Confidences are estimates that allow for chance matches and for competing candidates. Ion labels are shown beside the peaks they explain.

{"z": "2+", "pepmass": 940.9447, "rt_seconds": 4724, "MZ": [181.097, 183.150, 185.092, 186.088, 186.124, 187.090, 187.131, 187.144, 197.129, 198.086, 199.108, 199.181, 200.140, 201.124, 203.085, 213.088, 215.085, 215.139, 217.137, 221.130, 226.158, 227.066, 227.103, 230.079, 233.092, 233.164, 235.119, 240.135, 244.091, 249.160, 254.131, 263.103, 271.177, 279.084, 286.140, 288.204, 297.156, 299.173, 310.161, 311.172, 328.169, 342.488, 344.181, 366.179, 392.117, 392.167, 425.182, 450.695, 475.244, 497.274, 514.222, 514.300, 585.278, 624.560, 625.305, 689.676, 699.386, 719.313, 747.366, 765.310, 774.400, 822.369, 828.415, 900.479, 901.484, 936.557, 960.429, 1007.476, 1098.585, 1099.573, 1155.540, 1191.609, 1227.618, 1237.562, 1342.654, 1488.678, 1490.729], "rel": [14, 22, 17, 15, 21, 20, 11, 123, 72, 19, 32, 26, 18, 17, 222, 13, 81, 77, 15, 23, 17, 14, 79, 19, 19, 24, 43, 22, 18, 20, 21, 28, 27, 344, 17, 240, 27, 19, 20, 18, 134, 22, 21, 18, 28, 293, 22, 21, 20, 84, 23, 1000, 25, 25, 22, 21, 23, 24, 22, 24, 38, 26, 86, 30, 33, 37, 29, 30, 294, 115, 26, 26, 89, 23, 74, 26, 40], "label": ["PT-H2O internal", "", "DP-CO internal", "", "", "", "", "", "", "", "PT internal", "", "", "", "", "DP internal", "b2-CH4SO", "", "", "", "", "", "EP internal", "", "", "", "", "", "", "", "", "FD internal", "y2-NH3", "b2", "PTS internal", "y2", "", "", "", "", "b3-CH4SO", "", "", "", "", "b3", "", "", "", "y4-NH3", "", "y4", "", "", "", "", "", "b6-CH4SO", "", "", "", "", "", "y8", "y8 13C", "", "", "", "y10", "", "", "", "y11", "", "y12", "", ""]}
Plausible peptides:
  M[+15.9949]MLFDEPTSALDPELR | 0.55
  MM[+15.9949]LFDEPTSALDPELR | 0.45

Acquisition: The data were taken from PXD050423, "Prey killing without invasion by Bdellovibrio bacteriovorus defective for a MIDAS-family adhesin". The sample: organism: Escherichia coli prey with Bdellovibrio bacteriovorus predator; strain: B. bacteriovorus HD100 Δbd0875 on E. coli S17-1; material: empty bdelloplasts enriched by Percoll gradient; genotype: predator deletion of bd0875 (MIDAS adhesin). The digestion used trypsin. Acquisition details: instrument Q Exactive, fragmentation HCD.